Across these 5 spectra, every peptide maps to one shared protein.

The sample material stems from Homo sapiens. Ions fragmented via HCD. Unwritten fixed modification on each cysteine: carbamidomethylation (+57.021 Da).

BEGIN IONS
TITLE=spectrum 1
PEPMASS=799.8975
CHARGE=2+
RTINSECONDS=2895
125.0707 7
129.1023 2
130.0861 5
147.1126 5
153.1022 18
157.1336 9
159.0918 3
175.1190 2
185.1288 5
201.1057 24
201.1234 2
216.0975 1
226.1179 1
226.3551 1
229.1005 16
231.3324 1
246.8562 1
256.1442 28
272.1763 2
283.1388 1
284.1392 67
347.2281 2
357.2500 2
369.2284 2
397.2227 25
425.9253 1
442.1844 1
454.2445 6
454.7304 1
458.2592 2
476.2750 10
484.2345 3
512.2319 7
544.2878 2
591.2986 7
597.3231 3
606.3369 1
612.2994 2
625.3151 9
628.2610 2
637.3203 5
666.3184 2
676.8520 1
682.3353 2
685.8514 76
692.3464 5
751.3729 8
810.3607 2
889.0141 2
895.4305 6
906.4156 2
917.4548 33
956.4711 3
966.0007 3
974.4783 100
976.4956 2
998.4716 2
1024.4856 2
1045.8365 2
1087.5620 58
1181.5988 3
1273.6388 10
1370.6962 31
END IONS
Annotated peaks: {"147.1126": "y1+ +K", "347.2281": "y3+ +SI", "476.2750": "y4+ +E", "591.2986": "y5+ +D", "692.3464": "y6+ +T", "917.4548": "y8+ +PQ", "974.4783": "y9+ +G", "1087.5620": "y10+ +L", "544.2878": "y10++", "1273.6388": "y11+ +W", "637.3203": "y11++", "1370.6962": "y12+ +P", "685.8514": "y12++", "751.3729": "y13++ +M", "229.1005": "b2+ +PM", "512.2319": "b4+ +PW", "625.3151": "b5+ +L", "682.3353": "b6+ +G", "129.1023": "y1-H2O+", "130.0861": "y1-NH3+", "458.2592": "y4-H2O+", "956.4711": "y9-H2O+", "676.8520": "y12-H2O++", "201.1057": "a2+", "484.2345": "a4+", "597.3231": "a5+", "201.1234": "SI internal", "226.1179": "PQ internal", "256.1442": "PW-CO internal", "283.1388": "GPQ internal", "284.1392": "PW internal", "397.2227": "PWL internal", "454.2445": "PWLG internal", "159.0918": "Imm-W"}
Match: PMPWLGPQTDESIK
Reliability: near certain, 99%

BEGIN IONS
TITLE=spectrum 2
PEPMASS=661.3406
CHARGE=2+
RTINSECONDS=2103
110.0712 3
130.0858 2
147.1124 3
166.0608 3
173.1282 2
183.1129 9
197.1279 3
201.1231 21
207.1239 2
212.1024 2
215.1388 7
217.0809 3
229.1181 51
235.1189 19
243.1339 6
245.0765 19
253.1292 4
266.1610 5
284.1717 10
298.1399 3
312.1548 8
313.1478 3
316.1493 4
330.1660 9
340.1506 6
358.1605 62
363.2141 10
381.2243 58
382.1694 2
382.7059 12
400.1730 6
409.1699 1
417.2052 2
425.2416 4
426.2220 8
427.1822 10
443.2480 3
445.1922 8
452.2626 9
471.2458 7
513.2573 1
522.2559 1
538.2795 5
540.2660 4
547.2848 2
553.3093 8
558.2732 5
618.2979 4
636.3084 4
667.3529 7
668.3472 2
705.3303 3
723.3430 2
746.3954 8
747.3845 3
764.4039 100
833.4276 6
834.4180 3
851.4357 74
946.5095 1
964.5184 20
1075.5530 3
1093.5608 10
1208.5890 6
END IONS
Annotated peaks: {"147.1124": "y1+ +K", "284.1717": "y2+ +H", "381.2243": "y3+ +P", "452.2626": "y4+ +A", "553.3093": "y5+ +T", "667.3529": "y6+ +N", "764.4039": "y7+ +P", "382.7059": "y7++", "851.4357": "y8+ +S", "426.2220": "y8++", "964.5184": "y9+ +L", "1093.5608": "y10+ +E", "547.2848": "y10++", "1208.5890": "y11+ +D", "229.1181": "b2+ +LD", "358.1605": "b3+ +E", "471.2458": "b4+ +L", "558.2732": "b5+ +S", "130.0858": "y1-NH3+", "266.1610": "y2-H2O+", "363.2141": "y3-H2O+", "746.3954": "y7-H2O+", "747.3845": "y7-NH3+", "833.4276": "y8-H2O+", "946.5095": "y9-H2O+", "1075.5530": "y10-H2O+", "538.2795": "y10-H2O++", "340.1506": "b3-H2O+", "540.2660": "b5-H2O+", "201.1231": "a2+", "330.1660": "a3+", "443.2480": "a4+", "207.1239": "PH-CO internal", "212.1024": "PN internal", "215.1388": "EL-CO internal", "217.0809": "DE-CO internal", "235.1189": "PH internal", "243.1339": "EL internal", "245.0765": "DE internal", "313.1478": "PNT internal", "445.1922": "DELS internal", "618.2979": "PNTAPH internal", "110.0712": "Imm-H"}
Match: LDELSPNTAPHK
Reliability: near certain, 99%

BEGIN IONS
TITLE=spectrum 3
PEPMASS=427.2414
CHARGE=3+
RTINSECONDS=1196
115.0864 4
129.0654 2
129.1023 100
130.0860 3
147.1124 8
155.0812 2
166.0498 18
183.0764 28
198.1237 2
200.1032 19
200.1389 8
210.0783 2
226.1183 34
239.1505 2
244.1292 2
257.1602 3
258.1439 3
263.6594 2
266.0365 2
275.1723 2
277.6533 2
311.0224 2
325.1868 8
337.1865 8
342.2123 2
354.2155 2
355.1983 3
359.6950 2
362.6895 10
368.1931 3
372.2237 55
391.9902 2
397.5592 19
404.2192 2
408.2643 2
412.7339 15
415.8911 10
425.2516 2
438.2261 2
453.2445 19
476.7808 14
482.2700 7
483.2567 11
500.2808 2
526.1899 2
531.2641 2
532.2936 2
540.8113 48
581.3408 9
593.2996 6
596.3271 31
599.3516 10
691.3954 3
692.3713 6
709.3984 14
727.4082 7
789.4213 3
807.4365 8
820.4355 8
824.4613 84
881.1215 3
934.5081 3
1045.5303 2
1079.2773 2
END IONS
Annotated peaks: {"147.1124": "y1+ +K", "275.1723": "y2+ +Q", "372.2237": "y3+ +P", "500.2808": "y4+ +Q", "599.3516": "y5+ +V", "727.4082": "y6+ +Q", "824.4613": "y7+ +P", "412.7339": "y7++", "476.7808": "y8++ +K", "540.8113": "y10++ +GA", "200.1032": "b2+ +AQ", "129.1023": "y1-H2O+", "130.0860": "y1-NH3+", "257.1602": "y2-H2O+", "258.1439": "y2-NH3+", "354.2155": "y3-H2O+", "355.1983": "y3-NH3+", "482.2700": "y4-H2O+", "483.2567": "y4-NH3+", "807.4365": "y7-NH3+", "404.2192": "y7-NH3++", "532.2936": "y10-NH3++", "596.3271": "y11-NH3++", "183.0764": "b2-NH3+", "129.0654": "GA internal", "198.1237": "PQ-CO internal", "200.1389": "AK internal", "226.1183": "PQ internal", "325.1868": "PQV internal", "425.2516": "AKPQ internal", "453.2445": "PQVQ internal"}
Match: AQGAKPQVQPQK
Reliability: near certain, 99%

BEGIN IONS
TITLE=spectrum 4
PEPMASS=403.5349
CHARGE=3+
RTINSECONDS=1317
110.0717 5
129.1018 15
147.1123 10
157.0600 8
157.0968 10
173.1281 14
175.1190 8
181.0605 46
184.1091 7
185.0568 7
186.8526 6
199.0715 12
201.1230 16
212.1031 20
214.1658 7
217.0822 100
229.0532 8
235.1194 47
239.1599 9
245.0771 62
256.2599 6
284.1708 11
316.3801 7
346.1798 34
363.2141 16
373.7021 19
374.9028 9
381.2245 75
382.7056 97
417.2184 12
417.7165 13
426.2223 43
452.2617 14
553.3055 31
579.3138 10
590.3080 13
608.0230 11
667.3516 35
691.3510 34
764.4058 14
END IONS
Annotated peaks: {"147.1123": "y1+ +K", "284.1708": "y2+ +H", "381.2245": "y3+ +P", "452.2617": "y4+ +A", "553.3055": "y5+ +T", "667.3516": "y6+ +N", "764.4058": "y7+ +P", "382.7056": "y7++", "426.2223": "y8++ +S", "245.0771": "b2+ +DE", "129.1018": "y1-H2O+", "363.2141": "y3-H2O+", "373.7021": "y7-H2O++", "417.2184": "y8-H2O++", "217.0822": "a2+", "173.1281": "LS-CO internal", "184.1091": "PN-CO internal", "201.1230": "LS internal", "212.1031": "PN internal", "235.1194": "PH internal", "110.0717": "Imm-H", "417.7165": "y8-H2O++ iso1"}
Match: DELSPNTAPHK
Reliability: near certain, 99%

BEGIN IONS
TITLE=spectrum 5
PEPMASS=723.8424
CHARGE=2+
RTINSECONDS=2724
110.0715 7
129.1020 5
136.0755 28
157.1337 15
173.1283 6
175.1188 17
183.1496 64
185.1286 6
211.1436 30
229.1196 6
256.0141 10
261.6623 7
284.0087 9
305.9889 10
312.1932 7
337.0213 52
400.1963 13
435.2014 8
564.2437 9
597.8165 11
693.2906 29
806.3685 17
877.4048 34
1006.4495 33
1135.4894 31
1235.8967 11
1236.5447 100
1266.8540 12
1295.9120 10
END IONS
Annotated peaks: {"175.1188": "y1+ +R", "435.2014": "y3+ +ME", "564.2437": "y4+ +E", "693.2906": "y5+ +E", "806.3685": "y6+ +I", "877.4048": "y7+ +A", "1006.4495": "y8+ +E", "1135.4894": "y9+ +E", "1236.5447": "y10+ +T", "211.1436": "b2+ +PL", "312.1932": "b3+ +T", "183.1496": "a2+", "157.1337": "AI-CO internal", "185.1286": "AI internal"}
Match: PLTEEAIEEMER
Reliability: near certain, 99%

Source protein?
Ferrochelatase, mitochondrial (FECH, P22830).

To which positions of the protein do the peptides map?
AQGAKPQVQPQK (53-64), LDELSPNTAPHK (147-158), DELSPNTAPHK (148-158), PLTEEAIEEMER (168-179), PMPWLGPQTDESIK (307-320).

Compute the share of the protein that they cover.
Coverage by residue: 50 of 423 (12%).